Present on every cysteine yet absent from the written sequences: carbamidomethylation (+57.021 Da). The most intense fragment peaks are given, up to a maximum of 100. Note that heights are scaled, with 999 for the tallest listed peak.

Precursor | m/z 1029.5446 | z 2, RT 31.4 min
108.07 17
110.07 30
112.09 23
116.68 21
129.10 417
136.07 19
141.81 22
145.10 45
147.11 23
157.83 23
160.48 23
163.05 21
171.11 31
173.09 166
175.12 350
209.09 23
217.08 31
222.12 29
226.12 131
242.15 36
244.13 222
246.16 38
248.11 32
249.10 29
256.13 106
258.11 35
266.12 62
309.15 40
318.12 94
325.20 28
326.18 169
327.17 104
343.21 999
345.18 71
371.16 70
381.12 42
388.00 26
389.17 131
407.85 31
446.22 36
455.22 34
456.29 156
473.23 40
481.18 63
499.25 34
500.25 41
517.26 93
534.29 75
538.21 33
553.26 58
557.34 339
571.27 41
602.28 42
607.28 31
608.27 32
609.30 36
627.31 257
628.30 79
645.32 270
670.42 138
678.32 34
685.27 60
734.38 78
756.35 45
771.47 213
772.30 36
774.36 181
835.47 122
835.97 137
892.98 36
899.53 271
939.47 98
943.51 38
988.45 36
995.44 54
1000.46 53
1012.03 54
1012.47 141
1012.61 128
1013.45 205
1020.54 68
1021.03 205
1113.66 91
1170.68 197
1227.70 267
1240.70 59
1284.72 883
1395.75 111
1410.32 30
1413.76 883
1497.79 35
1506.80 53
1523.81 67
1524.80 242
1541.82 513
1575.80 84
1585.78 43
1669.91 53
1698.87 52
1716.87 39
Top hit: ATTDKQEGGGTIQTITIPAR, probability 50%; else ATTDKQEGGGTLQTITIPAR, probability 50%
I/L variants: identical fragment masses.
Explained peaks (top candidate): y3 = 343.21, y13 = 1284.72, y14 = 1413.76, y15 = 1541.82, y1 = 175.12, y5 = 557.34, y8 = 899.53, b6 = 645.32, y12 = 1227.70, b6-H2O = 627.31, y15-NH3 = 1524.80, DK internal = 244.13, y7 = 771.47, prec-NH3(2+) = 1021.03, y11 = 1170.68, b7 = 774.36, y3-NH3 = 326.18, b2 = 173.09, y4 = 456.29, y6 = 670.42, y16(2+) 13C = 835.97, b4 = 389.17, y9 = 1012.61, y16(2+) = 835.47, y14-H2O = 1395.75, b3-H2O = 256.13, TDK-H2O internal = 327.17, b5 = 517.26, y10 = 1113.66, TDK internal = 345.18, b4-H2O = 371.16, prec-H2O(2+) = 1020.54, y15-H2O = 1523.81, y16 = 1669.91, b7-H2O = 756.35, a2 = 145.10, b12-H2O(2+) = 571.27, TDKQ internal = 473.23, y2 = 246.16, y18(2+) = 943.51, y17(2+) = 892.98, TTDK internal = 446.22, IQ internal = 242.15, QE internal = 258.11, b5-H2O = 499.25, TD internal = 217.08, y3-H2O = 325.20, immonium R-NH3 = 112.09

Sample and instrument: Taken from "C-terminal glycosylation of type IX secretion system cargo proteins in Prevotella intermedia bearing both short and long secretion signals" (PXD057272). Species of origin: Prevotella intermedia ATCC 25611 = DSM 20706. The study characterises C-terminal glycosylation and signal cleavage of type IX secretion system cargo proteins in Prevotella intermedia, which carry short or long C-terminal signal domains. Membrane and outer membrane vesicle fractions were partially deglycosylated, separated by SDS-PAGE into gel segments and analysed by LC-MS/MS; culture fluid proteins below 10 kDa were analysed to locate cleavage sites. Conditions of this sample: strain: ATCC 25611; medium: brain-heart infusion and tryptic soy broth with hemin, vitamin K and cysteine; time: 24 h growth. The sample was digested using trypsin. MS instrument: Orbitrap Fusion Lumos.